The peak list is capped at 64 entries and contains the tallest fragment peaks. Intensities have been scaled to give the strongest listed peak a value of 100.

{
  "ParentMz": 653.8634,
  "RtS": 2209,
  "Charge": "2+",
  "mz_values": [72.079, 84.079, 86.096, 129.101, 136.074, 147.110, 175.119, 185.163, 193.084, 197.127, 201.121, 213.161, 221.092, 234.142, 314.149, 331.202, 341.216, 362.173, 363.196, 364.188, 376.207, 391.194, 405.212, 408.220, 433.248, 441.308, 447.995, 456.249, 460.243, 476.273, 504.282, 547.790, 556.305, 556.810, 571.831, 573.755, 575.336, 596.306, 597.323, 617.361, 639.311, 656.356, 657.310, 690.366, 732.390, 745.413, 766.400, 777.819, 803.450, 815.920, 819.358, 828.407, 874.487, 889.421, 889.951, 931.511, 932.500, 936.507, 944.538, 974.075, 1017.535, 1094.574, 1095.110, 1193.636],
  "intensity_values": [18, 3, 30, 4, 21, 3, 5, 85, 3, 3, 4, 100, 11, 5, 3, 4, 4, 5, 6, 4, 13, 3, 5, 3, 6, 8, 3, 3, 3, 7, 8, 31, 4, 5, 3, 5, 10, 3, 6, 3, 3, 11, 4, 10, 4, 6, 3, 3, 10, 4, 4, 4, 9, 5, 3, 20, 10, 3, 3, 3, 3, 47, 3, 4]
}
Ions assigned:
234.142  y2 +SK
476.273  y4 +IE
575.336  y5 +V
690.366  y6 +D
803.450  y7 +L
874.487  y8 +A
931.511  y9 +G
1094.574  y10 +Y
547.790  y10^2
1193.636  y11 +V
597.323  y11^2
213.161  b2 +IV
433.248  b4 +YG
504.282  b5 +A
617.361  b6 +L
732.390  b7 +D
944.538  b9 +VI
129.101  y1-H2O
185.163  a2
221.092  internal YG
405.212  internal YGAL
72.079  imm V
84.079  imm K-NH3
86.096  imm L/I
136.074  imm Y
What it could be:
1. IVYGALDVIESK, 0.99
Theoretical neutral mass: 1305.7180 Da; Error: -4.4 ppm; Share of listed intensity explained: 73%; Bonds covered: 10 of 11; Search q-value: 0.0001; Species: Methylotuvimicrobium alcaliphilum; Order taken from the database: S11-K12

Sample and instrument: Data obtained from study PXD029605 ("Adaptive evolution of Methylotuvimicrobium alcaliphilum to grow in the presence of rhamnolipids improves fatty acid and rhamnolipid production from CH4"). Organism of origin: Methylotuvimicrobium alcaliphilum 20Z. Recorded for this sample: material: cells; medium: Pi medium with methane. Cleavage enzyme: trypsin. Recorded on 6550 iFunnel Q-TOF LC/MS.